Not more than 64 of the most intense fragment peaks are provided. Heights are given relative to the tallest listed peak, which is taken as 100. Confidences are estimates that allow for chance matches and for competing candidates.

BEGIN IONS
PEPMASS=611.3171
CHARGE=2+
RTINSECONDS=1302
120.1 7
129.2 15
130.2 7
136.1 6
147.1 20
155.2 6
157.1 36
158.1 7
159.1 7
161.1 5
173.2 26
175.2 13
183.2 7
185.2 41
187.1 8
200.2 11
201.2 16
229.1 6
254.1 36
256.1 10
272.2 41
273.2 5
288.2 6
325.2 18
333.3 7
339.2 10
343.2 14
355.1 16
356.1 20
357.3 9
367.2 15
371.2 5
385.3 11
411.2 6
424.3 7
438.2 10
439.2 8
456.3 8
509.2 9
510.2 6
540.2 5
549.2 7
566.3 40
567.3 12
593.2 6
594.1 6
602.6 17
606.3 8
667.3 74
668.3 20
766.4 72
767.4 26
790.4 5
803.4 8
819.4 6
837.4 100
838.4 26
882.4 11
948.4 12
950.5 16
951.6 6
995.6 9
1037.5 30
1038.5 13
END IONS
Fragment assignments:
| m/z | ion |
|---|---|
| 175.2 | y1 |
| 509.2 | y5 |
| 566.3 | y6 |
| 667.3 | y7 |
| 766.4 | y8 |
| 837.4 | y9 |
| 950.5 | y10 |
| 1037.5 | y11 |
| 185.2 | b2 |
| 272.2 | b3 |
| 385.3 | b4 |
| 456.3 | b5 |
| 549.2 | y6-NH3 |
| 325.2 | y7-H2O(2+) |
| 819.4 | y9-H2O |
| 254.1 | b3-H2O |
| 367.2 | b4-H2O |
| 438.2 | b5-H2O |
| 157.1 | a2 or y1-H2O |
| 602.6 | precursor-H2O(2+) |
| 567.3 | y6 M+1 |
| 668.3 | y7 M+1 |
| 767.4 | y8 M+1 |
| 838.4 | y9 M+1 |
| 951.6 | y10 M+1 |
| 1038.5 | y11 M+1 |
Assignment: ALSIAVTGSGSCR
Assignment confidence: near certain, 99%
PTMs: none
Precursor error: +1.1 ppm
Protein: Dystroglycan 1 (Dag1, Q62165)
Position in protein: 700-712
Species: Mus musculus
Neutral mass: 1220.620 Da
Residues whose order the peaks leave open: A1-L2, S9-C12

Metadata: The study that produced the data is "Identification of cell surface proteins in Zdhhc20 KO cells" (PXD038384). The sample material stems from Mus musculus. Digestion of the proteins employed trypsin. The mass spectrometer used was Orbitrap Fusion Lumos, with HCD as the fragmentation method. Fragment m/z values are accurate only to about 0.5.